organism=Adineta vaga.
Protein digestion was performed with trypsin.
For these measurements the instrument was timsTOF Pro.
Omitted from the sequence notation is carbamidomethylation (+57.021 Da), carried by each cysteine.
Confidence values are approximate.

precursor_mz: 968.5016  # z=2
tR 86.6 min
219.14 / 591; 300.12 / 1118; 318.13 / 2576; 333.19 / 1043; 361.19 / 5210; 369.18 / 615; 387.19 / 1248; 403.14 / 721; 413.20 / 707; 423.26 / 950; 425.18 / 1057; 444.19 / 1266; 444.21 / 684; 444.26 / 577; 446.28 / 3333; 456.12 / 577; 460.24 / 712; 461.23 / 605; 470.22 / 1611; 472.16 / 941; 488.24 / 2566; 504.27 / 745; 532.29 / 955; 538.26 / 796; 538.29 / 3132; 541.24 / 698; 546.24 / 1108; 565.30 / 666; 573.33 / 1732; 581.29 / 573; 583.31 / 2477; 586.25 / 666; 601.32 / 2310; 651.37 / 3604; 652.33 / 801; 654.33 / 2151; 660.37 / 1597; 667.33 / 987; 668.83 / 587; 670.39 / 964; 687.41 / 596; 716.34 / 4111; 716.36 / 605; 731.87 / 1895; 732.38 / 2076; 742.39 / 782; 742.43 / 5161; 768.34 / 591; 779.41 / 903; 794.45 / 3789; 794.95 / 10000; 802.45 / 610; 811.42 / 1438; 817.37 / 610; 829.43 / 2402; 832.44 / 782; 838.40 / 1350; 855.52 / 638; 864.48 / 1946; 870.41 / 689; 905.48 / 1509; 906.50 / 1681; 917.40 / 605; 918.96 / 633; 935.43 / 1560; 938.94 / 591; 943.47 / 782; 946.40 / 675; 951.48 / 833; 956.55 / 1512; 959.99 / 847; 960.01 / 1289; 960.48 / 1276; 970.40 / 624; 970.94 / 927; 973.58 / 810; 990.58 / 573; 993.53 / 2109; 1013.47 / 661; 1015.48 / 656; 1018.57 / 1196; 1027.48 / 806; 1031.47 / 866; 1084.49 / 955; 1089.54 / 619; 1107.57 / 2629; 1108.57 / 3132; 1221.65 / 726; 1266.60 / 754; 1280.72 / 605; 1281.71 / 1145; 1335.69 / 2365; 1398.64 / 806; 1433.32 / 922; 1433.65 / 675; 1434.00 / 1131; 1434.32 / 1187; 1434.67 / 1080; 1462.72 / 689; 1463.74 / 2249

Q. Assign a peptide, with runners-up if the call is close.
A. GLSETLDINENVLDYIK
Confidence: 0.99

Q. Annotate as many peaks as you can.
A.
300.12	SET-H2O internal
318.13	SET internal
369.18	b4-H2O
387.19	b4
423.26	y3
460.24	a5
470.22	b5-H2O
488.24	b5
538.29	y4
573.33	a6
583.31	b6-H2O
601.32	b6
651.37	y5
811.42	b8-H2O
829.43	b8
864.48	y7
943.47	b9
959.99	p-NH3(2+)
960.48	p-NH3(2+) 13C
993.53	y8
1107.57	y9
1108.57	y9 13C
1335.69	y11

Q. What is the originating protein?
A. Cytochrome P450 (EDS130_LOCUS6706, A0A813VCW7, Adineta ricciae), residues 302 to 318; the same sequence is also encoded elsewhere (other genes: 9).

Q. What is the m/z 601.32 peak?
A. m/z 601.32 corresponds to b6, i.e. the first 6 residues (GLSETL), charge 1+.

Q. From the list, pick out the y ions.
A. y3, y4, y5, y7, y8, y9 and y11.

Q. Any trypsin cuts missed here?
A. Missed cleavages: none.